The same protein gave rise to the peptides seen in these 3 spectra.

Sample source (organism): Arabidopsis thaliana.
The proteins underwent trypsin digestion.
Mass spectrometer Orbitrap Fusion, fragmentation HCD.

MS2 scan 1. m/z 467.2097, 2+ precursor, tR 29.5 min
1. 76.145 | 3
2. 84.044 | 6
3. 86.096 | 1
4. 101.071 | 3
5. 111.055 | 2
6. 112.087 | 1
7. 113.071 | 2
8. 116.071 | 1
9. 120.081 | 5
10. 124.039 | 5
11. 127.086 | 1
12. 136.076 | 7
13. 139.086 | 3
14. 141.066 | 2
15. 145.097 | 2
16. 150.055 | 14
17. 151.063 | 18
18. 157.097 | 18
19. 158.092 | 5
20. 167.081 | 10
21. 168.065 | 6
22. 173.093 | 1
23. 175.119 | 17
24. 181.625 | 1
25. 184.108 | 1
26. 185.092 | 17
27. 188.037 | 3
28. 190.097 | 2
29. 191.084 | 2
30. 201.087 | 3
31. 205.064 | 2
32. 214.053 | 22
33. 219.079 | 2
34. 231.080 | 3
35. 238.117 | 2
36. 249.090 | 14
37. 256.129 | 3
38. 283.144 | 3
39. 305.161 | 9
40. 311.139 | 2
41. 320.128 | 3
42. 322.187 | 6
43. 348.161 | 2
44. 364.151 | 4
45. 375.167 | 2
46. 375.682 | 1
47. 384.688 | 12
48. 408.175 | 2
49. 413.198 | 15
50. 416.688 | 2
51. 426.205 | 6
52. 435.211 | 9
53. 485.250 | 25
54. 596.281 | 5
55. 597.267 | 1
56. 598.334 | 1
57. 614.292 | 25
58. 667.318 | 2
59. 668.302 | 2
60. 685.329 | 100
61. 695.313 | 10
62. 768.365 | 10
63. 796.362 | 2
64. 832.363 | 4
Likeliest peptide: TM(ox)AEYFR, probability 0.99
Annotation: 175.119 (y1) | 322.187 (y2) | 485.250 (y3) | 614.292 (y4) | 685.329 (y5) | 832.363 (y6) | 416.688 (y6++) | 249.090 (b2) | 320.128 (b3) | 158.092 (y1-NH3) | 305.161 (y2-NH3) | 596.281 (y4-H2O) | 597.267 (y4-NH3) | 667.318 (y5-H2O) | 668.302 (y5-NH3) | 768.365 (y6-CH4SO) | 384.688 (y6-CH4SO++) | 408.175 (y6-NH3++) | 185.092 (b2-CH4SO) | 231.080 (b2-H2O) | 256.129 (b3-CH4SO) | 435.211 (precursor-CH4SO++) | 173.093 (int. AE-CO) | 191.084 (int. M(ox)A-CO) | 201.087 (int. AE) | 219.079 (int. M(ox)A) | 283.144 (int. YF-CO) | 311.139 (int. YF) | 364.151 (int. AEY) | 84.044 (immonium E-H2O) | 112.087 (immonium R-NH3) | 120.081 (immonium F) | 136.076 (immonium Y)

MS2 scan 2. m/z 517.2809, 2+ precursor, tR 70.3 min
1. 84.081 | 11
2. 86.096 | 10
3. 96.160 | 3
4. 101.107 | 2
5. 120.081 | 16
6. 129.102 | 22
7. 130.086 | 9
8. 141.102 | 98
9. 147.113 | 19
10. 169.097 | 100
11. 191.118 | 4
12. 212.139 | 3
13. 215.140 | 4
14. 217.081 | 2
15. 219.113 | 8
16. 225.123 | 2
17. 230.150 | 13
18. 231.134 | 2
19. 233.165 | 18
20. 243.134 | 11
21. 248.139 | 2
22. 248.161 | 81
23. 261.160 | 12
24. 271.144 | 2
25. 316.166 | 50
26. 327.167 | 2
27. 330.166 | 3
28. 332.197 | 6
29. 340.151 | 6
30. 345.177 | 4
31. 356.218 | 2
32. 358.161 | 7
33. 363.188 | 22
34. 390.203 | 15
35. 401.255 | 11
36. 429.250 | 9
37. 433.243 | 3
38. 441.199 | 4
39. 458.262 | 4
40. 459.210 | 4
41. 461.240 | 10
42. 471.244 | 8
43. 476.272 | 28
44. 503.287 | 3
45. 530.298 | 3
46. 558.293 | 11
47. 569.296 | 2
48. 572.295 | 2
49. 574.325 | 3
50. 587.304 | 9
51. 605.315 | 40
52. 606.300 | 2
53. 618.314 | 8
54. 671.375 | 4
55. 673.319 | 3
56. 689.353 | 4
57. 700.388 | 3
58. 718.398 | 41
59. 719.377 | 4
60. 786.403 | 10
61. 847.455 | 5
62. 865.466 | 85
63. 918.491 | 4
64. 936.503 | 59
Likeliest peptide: PAFIELDTK, probability 0.99
Annotation: 147.113 (y1) | 248.161 (y2) | 363.188 (y3) | 476.272 (y4) | 605.315 (y5) | 718.398 (y6) | 865.466 (y7) | 936.503 (y8) | 169.097 (b2) | 316.166 (b3) | 429.250 (b4) | 558.293 (b5) | 671.375 (b6) | 786.403 (b7) | 129.102 (y1-H2O) | 130.086 (y1-NH3) | 230.150 (y2-H2O) | 231.134 (y2-NH3) | 345.177 (y3-H2O) | 458.262 (y4-H2O) | 587.304 (y5-H2O) | 700.388 (y6-H2O) | 847.455 (y7-H2O) | 918.491 (y8-H2O) | 141.102 (a2) | 401.255 (a4) | 530.298 (a5) | 191.118 (int. AF-CO) | 215.140 (int. IE-CO) | 217.081 (int. DT) | 219.113 (int. AF) | 225.123 (int. IE-H2O) | 233.165 (int. FI-CO) | 243.134 (int. IE) | 261.160 (int. FI) | 330.166 (int. LDT) | 332.197 (int. AFI) | 340.151 (int. ELD-H2O) | 356.218 (int. IEL) | 358.161 (int. ELD) | 390.203 (int. FIE) | 459.210 (int. ELDT) | 461.240 (int. AFIE) | 471.244 (int. IELD) | 503.287 (int. FIEL) | 84.081 (immonium K-NH3) | 86.096 (immonium L/I) | 101.107 (immonium K) | 120.081 (immonium F)

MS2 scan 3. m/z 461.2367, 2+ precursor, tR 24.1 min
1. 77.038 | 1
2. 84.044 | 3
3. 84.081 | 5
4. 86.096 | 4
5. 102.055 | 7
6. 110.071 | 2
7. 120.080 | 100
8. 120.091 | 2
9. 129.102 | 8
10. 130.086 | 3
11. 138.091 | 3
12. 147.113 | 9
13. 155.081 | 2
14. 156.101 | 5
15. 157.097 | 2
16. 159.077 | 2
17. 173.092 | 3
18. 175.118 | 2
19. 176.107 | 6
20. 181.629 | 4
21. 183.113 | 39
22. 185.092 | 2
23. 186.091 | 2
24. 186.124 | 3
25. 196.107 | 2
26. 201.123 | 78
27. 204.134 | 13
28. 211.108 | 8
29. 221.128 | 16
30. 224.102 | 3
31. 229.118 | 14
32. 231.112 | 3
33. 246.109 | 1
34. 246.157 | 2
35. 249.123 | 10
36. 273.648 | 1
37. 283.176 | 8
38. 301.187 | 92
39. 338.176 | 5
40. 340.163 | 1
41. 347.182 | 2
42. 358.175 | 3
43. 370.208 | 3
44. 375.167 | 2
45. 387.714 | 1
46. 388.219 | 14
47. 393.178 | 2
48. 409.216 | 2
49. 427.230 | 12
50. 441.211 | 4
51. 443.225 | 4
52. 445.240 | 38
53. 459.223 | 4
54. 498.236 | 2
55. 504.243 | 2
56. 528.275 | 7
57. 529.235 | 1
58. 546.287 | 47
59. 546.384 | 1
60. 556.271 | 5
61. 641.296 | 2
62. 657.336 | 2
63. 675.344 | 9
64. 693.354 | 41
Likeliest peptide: EVFTGSPGK, probability 0.99
Annotation: 147.113 (y1) | 204.134 (y2) | 301.187 (y3) | 388.219 (y4) | 445.240 (y5) | 546.287 (y6) | 273.648 (y6++) | 693.354 (y7) | 347.182 (y7++) | 229.118 (b2) | 129.102 (y1-H2O) | 130.086 (y1-NH3) | 186.124 (y2-H2O) | 283.176 (y3-H2O) | 370.208 (y4-H2O) | 427.230 (y5-H2O) | 528.275 (y6-H2O) | 675.344 (y7-H2O) | 338.176 (y7-H2O++) | 387.714 (y8-H2O++) | 211.108 (b2-H2O) | 358.175 (b3-H2O) | 459.223 (b4-H2O) | 102.055 (a1) | 201.123 (a2) | 155.081 (int. PG) | 157.097 (int. SP-CO) | 159.077 (int. TG) | 185.092 (int. SP) | 221.128 (int. FT-CO) | 231.112 (int. FT-H2O) | 246.109 (int. TGS) | 249.123 (int. FT) | 393.178 (int. FTGS) | 84.044 (immonium E-H2O) | 84.081 (immonium K-NH3) | 120.080 (immonium F)

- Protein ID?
  ATP synthase subunit beta, chloroplastic (atpB, P19366).

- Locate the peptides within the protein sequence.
  PAFIELDTK (137-145), TMAEYFR (255-261), EVFTGSPGK (439-447).

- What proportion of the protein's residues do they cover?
  5% of the protein: 25 of 498 residues.